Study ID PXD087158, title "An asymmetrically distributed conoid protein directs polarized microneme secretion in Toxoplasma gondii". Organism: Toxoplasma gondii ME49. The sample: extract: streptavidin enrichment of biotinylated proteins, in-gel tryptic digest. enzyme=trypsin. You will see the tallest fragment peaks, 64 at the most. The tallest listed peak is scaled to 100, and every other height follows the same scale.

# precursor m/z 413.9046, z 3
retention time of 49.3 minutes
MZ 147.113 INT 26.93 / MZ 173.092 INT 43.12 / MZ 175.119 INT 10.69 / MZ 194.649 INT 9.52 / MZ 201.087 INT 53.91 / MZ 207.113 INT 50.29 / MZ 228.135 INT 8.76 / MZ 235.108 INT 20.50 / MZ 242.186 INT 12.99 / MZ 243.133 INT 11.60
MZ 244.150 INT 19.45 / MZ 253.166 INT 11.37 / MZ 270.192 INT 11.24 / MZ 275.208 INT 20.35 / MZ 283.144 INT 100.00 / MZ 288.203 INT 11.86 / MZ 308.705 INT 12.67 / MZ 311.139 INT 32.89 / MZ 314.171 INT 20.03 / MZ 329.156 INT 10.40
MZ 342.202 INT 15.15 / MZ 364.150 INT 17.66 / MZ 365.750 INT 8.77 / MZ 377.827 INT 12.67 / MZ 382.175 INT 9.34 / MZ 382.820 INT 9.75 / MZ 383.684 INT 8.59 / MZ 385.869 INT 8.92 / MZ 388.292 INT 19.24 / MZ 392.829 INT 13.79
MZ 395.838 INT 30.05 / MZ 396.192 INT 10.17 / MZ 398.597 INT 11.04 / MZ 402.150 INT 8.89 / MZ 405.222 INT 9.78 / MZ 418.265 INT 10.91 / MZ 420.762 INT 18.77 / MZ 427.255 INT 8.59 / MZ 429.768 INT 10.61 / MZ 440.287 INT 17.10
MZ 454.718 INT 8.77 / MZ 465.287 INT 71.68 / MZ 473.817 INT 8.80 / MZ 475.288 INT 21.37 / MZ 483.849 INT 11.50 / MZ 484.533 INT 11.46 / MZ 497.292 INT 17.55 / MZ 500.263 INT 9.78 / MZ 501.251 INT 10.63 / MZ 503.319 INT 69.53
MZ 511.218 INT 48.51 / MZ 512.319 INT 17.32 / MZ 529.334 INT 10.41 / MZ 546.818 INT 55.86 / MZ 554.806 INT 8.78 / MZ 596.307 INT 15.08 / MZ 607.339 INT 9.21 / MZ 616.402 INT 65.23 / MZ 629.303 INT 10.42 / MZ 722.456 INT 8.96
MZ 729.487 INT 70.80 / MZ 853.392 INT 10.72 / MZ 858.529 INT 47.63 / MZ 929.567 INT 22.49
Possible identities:
#1 FYAEILDLKK, probability 99%
Mass error: +0.7 ppm; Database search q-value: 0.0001; Source protein: Malic enzyme (TGME49_286440, A0A125YY60); Residues: 143-152; Precursor neutral mass: 1238.692 Da; Order taken from the database: none
Peak annotations:
MZ 147.113 INT 26.93 = y1 / MZ 173.092 INT 43.12 = internal AE-CO / MZ 175.119 INT 10.69 = ? / MZ 194.649 INT 9.52 = y3²⁺ / MZ 201.087 INT 53.91 = internal AE / MZ 207.113 INT 50.29 = internal YA-CO / MZ 228.135 INT 8.76 = ? / MZ 235.108 INT 20.50 = internal YA / MZ 242.186 INT 12.99 = internal LK / MZ 243.133 INT 11.60 = internal EI
MZ 244.150 INT 19.45 = ? / MZ 253.166 INT 11.37 = ? / MZ 270.192 INT 11.24 = ? / MZ 275.208 INT 20.35 = y2 / MZ 283.144 INT 100.00 = a2 / MZ 288.203 INT 11.86 = ? / MZ 308.705 INT 12.67 = y5²⁺ / MZ 311.139 INT 32.89 = b2 / MZ 314.171 INT 20.03 = internal AEI / MZ 329.156 INT 10.40 = ?
MZ 342.202 INT 15.15 = internal ILD / MZ 364.150 INT 17.66 = internal YAE / MZ 365.750 INT 8.77 = ? / MZ 377.827 INT 12.67 = ? / MZ 382.175 INT 9.34 = b3 / MZ 382.820 INT 9.75 = ? / MZ 383.684 INT 8.59 = ? / MZ 385.869 INT 8.92 = ? / MZ 388.292 INT 19.24 = y3 / MZ 392.829 INT 13.79 = ?
MZ 395.838 INT 30.05 = ? / MZ 396.192 INT 10.17 = ? / MZ 398.597 INT 11.04 = ? / MZ 402.150 INT 8.89 = ? / MZ 405.222 INT 9.78 = ? / MZ 418.265 INT 10.91 = ? / MZ 420.762 INT 18.77 = y7-H2O²⁺ / MZ 427.255 INT 8.59 = internal AEIL / MZ 429.768 INT 10.61 = y7²⁺ / MZ 440.287 INT 17.10 = ?
MZ 454.718 INT 8.77 = ? / MZ 465.287 INT 71.68 = y8²⁺ / MZ 473.817 INT 8.80 = ? / MZ 475.288 INT 21.37 = ? / MZ 483.849 INT 11.50 = ? / MZ 484.533 INT 11.46 = ? / MZ 497.292 INT 17.55 = ? / MZ 500.263 INT 9.78 = ? / MZ 501.251 INT 10.63 = ? / MZ 503.319 INT 69.53 = y4
MZ 511.218 INT 48.51 = b4 / MZ 512.319 INT 17.32 = ? / MZ 529.334 INT 10.41 = ? / MZ 546.818 INT 55.86 = y9²⁺ / MZ 554.806 INT 8.78 = ? / MZ 596.307 INT 15.08 = ? / MZ 607.339 INT 9.21 = ? / MZ 616.402 INT 65.23 = y5 / MZ 629.303 INT 10.42 = ? / MZ 722.456 INT 8.96 = ?
MZ 729.487 INT 70.80 = y6 / MZ 853.392 INT 10.72 = ? / MZ 858.529 INT 47.63 = y7 / MZ 929.567 INT 22.49 = y8